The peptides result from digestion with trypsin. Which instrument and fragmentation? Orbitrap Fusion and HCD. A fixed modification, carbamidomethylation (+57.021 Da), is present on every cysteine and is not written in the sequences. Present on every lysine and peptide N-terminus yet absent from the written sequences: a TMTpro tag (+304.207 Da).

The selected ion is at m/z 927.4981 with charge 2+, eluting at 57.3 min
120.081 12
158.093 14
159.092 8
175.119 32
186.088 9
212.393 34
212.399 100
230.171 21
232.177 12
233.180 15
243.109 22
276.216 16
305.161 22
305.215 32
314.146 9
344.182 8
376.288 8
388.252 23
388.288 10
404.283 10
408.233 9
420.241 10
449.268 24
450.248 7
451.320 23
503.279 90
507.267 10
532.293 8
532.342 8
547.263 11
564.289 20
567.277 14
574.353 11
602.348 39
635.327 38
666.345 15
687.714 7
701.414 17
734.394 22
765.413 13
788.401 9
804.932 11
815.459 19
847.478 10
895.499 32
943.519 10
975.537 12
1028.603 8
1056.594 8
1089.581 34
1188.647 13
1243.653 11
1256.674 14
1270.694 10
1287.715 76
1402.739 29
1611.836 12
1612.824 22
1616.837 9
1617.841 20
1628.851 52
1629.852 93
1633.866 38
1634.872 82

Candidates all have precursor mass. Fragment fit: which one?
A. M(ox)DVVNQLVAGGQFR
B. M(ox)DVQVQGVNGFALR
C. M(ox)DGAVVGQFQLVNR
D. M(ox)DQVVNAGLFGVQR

M(ox)DVVNQLVAGGQFR, labeled A. The b and y ion matches total 15 for A, 6 for B, 4 for C and 5 for D.

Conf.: very high, 99%
Peak labels: b2-CH4SO 503.279; y12 1287.715; b3-CH4SO 602.348; y6 635.327; y10 1089.581; whole tag 305.215; y1 175.119; p-CH4SO^2+ 895.499; y13 1402.739; GGQ internal 243.109; y2-NH3 305.161; y7 734.394; y5 564.289; b5-CH4SO 815.459; b4-CH4SO 701.414; b3 666.345; y1-NH3 158.093; b2 567.277; y11 1188.647; b4 765.413; y9 975.537; immonium F 120.081; y5-NH3 547.263; b6-CH4SO 943.519; y4 507.267; y12-NH3 1270.694; y8 847.478; AGG internal 186.088; AGGQ internal 314.146; b7-CH4SO 1056.594; y3 450.248